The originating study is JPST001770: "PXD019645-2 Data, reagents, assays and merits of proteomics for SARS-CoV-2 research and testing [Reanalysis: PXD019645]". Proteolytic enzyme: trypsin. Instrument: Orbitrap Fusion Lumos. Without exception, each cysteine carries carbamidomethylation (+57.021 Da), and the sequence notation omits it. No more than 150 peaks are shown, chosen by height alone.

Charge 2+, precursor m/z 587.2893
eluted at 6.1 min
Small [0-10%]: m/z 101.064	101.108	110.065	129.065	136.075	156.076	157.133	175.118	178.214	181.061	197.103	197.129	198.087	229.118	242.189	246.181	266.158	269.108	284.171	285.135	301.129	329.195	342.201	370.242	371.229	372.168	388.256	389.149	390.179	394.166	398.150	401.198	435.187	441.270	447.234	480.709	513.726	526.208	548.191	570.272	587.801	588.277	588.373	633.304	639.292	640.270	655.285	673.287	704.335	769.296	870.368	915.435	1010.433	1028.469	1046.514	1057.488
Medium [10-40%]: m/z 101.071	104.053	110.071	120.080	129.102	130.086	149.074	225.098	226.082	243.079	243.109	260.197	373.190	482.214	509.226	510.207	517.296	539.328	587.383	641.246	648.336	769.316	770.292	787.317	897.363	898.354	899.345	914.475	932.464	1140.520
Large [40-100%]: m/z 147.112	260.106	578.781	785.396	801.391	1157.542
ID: MQLPAGEYHK
Reliability: 99%
Calculated monoisotopic mass: 1172.5648 Da
Explained intensity: 32%
Bond coverage: 7 of 9
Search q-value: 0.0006
Measured neutral mass: 1172.564 Da
Fragment assignments: {"260.106": "b(2)", "801.391": "y(7)", "578.781": "precursor-NH3(2+)", "147.112": "y(1)", "129.102": "y(1)-H2O", "130.086": "y(1)-NH3", "110.071": "imm H", "104.053": "imm M", "101.071": "imm Q", "243.079": "b(2)-NH3", "914.475": "y(8)", "373.190": "b(3)", "284.171": "y(2)", "655.285": "int(PAGEYH)", "1010.433": "b(9)-NH3", "704.335": "y(6)", "266.158": "y(2)-H2O", "633.304": "y(5)", "401.198": "y(7)(2+)", "447.234": "y(3)", "136.075": "imm Y", "101.108": "imm K"}